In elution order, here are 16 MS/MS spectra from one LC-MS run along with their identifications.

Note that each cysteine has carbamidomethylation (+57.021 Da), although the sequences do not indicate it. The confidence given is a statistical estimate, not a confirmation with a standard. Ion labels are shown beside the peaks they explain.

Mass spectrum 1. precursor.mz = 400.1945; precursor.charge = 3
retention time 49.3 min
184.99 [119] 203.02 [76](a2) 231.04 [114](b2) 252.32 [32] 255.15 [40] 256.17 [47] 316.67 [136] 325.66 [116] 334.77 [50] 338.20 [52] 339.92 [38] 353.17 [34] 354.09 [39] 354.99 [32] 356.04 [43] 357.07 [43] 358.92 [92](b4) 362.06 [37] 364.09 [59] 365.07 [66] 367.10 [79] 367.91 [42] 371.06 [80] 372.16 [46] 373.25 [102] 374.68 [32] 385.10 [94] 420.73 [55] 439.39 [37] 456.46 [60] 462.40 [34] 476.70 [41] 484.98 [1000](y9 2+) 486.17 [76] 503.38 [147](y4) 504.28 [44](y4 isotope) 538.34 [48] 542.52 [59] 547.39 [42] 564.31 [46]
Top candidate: DDGAHSINEKL (99%)
PTMs: none; Precursor error: -0.8 ppm; Precursor neutral mass: 1197.562 Da

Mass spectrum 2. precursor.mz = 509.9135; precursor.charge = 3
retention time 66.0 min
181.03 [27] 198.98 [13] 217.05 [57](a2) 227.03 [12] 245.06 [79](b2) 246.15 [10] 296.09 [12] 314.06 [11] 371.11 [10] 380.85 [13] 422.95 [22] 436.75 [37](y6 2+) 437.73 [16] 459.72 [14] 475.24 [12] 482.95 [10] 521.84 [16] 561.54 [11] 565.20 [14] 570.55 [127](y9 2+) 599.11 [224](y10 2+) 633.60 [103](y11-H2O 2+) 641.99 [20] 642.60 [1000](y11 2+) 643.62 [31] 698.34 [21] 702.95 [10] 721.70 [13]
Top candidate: DESGPGIVYRKCF (90%)
PTMs: only the fixed ones; Precursor error: -0.1 ppm; Precursor neutral mass: 1526.719 Da

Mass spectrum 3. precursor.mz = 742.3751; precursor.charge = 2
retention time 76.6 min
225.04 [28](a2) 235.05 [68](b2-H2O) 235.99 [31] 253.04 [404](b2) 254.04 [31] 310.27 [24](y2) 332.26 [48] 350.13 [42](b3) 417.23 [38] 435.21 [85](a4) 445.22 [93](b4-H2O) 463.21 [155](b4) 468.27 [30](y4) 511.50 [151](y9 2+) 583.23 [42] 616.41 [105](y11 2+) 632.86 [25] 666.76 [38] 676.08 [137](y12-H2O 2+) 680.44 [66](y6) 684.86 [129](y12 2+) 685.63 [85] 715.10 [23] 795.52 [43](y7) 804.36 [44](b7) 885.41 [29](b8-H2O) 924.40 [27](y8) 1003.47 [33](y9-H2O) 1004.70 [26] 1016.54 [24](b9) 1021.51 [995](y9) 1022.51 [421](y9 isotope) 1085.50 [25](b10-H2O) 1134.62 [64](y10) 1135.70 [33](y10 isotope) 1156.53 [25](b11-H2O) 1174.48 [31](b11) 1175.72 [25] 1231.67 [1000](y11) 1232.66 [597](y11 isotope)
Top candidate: DHPIPEDVLSAYK (99%)
PTMs: none; Precursor error: +0.1 ppm; Precursor neutral mass: 1482.736 Da

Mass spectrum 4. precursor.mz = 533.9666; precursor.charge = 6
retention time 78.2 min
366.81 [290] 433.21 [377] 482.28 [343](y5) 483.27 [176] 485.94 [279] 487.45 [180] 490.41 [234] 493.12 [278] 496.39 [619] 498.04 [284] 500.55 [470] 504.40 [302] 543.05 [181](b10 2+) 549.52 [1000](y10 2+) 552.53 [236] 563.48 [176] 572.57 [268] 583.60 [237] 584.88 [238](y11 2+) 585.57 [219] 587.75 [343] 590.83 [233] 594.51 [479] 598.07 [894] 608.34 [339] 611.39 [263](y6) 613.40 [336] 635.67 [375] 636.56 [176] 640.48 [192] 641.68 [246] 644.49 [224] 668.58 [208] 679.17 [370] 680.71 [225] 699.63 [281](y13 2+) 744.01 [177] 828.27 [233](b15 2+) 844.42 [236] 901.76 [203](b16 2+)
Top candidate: DVKVAEKVSKLTNIEFKTAPNKFEALAAH (90%)
PTMs: none; Precursor error: +3.5 ppm; Precursor neutral mass: 3197.756 Da

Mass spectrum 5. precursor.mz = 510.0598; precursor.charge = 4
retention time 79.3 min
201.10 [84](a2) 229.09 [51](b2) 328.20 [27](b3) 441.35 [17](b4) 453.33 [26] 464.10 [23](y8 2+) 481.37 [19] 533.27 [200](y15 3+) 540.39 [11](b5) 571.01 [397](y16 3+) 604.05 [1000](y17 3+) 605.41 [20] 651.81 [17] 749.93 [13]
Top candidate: DIVLVGGSTRIPKVQRLVS (90%)
PTMs: none; Precursor error: -0.3 ppm; Precursor neutral mass: 2036.210 Da

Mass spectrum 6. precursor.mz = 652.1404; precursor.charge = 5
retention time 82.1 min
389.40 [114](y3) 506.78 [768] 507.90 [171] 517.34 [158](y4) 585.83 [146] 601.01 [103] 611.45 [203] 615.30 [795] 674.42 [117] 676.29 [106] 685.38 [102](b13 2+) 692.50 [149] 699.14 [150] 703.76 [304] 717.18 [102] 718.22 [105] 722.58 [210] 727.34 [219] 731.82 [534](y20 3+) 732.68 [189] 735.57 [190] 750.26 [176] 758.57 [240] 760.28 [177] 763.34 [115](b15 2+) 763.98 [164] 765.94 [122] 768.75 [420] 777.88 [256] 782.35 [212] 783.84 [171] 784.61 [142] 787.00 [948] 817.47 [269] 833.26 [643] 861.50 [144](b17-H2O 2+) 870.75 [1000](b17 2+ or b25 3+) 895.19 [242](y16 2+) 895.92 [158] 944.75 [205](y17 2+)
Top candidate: DAFGTAHRAHSSMVGVDLPRVSGFLMKKEL (90%)
PTMs: none; Precursor error: +0.3 ppm; Precursor neutral mass: 3255.666 Da

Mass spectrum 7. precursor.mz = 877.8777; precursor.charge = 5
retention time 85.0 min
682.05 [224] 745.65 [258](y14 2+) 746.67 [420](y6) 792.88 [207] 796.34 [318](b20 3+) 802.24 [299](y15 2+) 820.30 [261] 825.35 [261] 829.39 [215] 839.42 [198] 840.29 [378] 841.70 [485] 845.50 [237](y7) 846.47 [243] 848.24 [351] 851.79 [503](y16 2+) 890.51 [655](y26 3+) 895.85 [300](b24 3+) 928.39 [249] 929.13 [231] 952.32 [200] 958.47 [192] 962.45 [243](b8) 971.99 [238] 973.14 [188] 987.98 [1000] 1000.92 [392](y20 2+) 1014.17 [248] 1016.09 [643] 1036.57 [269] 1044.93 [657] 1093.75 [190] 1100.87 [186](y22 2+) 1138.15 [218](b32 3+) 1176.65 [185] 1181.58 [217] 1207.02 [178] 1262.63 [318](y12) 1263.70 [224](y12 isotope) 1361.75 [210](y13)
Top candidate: DPNLTEYEKEKLQERLAKLSGGIAVIKVGGSSEVEVNEKK (90%)
PTMs: none; Precursor error: +0.7 ppm; Precursor neutral mass: 4384.352 Da

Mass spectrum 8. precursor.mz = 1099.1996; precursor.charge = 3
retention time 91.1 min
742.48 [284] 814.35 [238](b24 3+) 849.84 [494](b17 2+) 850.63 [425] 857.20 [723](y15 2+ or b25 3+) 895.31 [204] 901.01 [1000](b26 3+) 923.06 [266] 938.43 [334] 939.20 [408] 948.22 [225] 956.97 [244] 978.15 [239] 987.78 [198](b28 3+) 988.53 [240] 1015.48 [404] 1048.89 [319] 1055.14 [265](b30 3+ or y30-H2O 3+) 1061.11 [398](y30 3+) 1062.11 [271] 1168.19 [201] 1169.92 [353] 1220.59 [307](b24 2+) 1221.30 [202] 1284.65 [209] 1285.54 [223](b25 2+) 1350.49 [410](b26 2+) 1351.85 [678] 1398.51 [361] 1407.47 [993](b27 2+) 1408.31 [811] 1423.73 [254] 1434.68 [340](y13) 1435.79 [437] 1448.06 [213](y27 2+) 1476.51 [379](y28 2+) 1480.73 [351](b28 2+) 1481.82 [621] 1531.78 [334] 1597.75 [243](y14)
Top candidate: DTKGPEIRTGLTVGGTDYPISSGHEMIFTTD (90%)
PTMs: none; Precursor error: +1.7 ppm; Precursor neutral mass: 3294.577 Da

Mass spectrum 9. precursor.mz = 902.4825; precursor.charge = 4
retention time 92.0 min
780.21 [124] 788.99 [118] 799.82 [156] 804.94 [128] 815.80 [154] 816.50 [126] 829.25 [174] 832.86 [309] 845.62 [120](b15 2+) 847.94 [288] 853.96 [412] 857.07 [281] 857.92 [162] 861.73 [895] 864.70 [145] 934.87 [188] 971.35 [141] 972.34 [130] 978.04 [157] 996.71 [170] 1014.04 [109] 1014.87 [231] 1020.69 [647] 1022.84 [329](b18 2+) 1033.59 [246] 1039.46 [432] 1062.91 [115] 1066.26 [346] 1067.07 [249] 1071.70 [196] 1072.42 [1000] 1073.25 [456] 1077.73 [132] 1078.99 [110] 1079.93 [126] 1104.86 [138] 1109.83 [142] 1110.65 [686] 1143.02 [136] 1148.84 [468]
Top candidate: DVIHIREVLGEEGKNIKIICKIENQQGVNNF (90%)
PTMs: only the fixed ones; Precursor error: +0.6 ppm; Precursor neutral mass: 3605.901 Da

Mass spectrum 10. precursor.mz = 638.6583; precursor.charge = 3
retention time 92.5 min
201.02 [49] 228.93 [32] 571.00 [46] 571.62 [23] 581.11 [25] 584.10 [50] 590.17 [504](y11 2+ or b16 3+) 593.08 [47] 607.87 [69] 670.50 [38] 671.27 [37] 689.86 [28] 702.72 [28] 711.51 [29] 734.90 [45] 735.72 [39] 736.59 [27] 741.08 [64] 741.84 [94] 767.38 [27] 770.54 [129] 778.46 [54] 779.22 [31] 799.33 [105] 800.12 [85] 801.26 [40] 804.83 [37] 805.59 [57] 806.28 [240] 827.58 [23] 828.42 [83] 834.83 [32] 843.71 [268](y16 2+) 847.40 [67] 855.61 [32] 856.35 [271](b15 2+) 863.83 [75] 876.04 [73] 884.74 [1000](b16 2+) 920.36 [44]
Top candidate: DIAQGLHYEKALEELGAG (90%)
PTMs: none; Precursor error: +0.0 ppm; Precursor neutral mass: 1912.953 Da

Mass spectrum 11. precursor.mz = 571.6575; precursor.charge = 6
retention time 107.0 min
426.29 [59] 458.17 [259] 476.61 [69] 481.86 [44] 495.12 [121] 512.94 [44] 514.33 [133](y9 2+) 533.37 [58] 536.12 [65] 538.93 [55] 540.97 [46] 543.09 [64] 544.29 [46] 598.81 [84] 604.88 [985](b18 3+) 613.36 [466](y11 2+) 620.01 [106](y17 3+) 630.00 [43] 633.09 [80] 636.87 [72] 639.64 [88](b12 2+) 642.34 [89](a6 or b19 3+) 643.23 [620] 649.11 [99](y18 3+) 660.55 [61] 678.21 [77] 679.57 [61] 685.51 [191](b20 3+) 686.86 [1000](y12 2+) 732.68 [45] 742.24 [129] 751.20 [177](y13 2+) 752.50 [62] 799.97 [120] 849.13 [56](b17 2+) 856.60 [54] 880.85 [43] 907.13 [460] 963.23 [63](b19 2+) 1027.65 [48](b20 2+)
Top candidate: DVDLRAVAKATHGFSGADLEFVVQRAVKLAIK (90%)
PTMs: none; Precursor error: +0.7 ppm; Precursor neutral mass: 3423.901 Da

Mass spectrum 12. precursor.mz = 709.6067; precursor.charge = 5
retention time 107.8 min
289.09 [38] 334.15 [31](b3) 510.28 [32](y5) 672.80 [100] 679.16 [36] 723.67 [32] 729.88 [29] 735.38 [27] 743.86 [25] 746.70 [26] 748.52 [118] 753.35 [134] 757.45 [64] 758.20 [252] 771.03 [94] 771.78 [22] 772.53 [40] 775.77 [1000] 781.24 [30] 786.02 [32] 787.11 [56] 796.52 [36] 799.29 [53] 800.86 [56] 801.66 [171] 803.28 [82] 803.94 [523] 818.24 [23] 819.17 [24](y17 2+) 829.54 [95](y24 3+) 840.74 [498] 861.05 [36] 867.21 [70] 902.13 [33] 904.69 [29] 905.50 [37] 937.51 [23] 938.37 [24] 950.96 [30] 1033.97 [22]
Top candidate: DAFIASEVLIKQIPRLLGPGLSKAGKFPSPVSHA (90%)
PTMs: none; Precursor error: -0.2 ppm; Precursor neutral mass: 3542.997 Da

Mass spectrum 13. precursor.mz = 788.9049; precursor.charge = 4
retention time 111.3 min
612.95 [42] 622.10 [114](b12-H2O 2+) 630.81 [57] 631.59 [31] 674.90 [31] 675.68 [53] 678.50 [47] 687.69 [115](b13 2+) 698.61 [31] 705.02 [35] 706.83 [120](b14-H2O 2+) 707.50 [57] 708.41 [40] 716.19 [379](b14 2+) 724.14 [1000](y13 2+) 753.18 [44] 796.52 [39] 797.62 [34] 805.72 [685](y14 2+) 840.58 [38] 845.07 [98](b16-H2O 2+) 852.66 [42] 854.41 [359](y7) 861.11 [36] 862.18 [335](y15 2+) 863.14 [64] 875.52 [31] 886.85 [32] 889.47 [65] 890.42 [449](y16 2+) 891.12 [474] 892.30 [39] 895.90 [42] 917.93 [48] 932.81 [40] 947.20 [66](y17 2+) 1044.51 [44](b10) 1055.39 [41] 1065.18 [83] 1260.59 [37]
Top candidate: DATTVLSRSISELGIYPAVDPLDSKSRMM (90%)
PTMs: none; Precursor error: +0.4 ppm; Precursor neutral mass: 3151.590 Da

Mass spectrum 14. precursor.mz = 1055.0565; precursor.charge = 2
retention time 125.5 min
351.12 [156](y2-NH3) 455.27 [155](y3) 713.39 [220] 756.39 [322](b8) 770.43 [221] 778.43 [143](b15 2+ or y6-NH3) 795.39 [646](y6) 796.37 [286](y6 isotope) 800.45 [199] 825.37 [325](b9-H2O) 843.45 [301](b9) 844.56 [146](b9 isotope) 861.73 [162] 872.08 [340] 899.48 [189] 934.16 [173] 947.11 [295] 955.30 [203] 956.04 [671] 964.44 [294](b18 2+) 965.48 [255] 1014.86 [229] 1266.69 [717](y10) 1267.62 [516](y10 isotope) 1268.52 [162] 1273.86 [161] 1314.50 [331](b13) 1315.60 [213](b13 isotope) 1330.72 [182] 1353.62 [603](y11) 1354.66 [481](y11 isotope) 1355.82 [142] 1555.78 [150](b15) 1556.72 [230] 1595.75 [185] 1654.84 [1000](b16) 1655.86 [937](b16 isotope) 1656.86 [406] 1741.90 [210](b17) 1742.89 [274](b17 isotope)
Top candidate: DASAGIQLSPQFVKLVSWY (90%)
PTMs: none; Precursor error: +2.0 ppm; Precursor neutral mass: 2108.098 Da

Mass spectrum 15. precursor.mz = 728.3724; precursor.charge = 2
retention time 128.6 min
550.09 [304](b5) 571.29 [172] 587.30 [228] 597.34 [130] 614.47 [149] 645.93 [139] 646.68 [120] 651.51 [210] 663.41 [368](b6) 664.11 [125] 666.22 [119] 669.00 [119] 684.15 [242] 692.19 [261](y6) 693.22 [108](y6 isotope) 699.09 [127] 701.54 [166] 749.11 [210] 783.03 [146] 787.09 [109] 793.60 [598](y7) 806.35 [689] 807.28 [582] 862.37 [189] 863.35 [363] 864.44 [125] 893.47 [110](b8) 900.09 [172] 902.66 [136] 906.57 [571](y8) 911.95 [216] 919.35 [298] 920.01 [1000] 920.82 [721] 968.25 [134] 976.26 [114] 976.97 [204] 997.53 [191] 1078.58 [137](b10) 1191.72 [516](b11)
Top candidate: DLTGYITEGQIFV (99%)
PTMs: none; Precursor error: +0.6 ppm; Precursor neutral mass: 1454.730 Da

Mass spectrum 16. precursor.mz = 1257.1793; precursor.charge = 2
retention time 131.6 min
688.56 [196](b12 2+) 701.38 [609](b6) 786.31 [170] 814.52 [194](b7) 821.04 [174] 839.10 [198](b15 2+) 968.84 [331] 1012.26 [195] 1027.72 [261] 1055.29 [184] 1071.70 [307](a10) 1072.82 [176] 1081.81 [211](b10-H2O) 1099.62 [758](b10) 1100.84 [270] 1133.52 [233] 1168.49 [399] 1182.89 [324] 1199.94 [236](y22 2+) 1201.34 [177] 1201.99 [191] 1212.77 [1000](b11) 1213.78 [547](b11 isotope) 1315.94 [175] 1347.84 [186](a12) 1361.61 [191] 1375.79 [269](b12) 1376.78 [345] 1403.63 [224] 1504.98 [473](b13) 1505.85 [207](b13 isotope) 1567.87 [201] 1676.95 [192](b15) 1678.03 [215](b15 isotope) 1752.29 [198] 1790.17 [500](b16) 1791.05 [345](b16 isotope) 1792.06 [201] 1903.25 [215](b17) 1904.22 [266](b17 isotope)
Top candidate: DRSVKDLATILYETALLSSGFTL (90%)
PTMs: none; Precursor error: +0.6 ppm; Precursor neutral mass: 2512.344 Da

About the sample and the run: The analysed material came from Schizosaccharomyces pombe OY26. Sample details: strain: oy26; material: whole cell lysate; extract: in-gel digest with AspN. Proteins were cut into peptides with Asp-N. Run on LTQ Orbitrap Elite, fragmented with CID. Fragment tolerance: 0.5 m/z.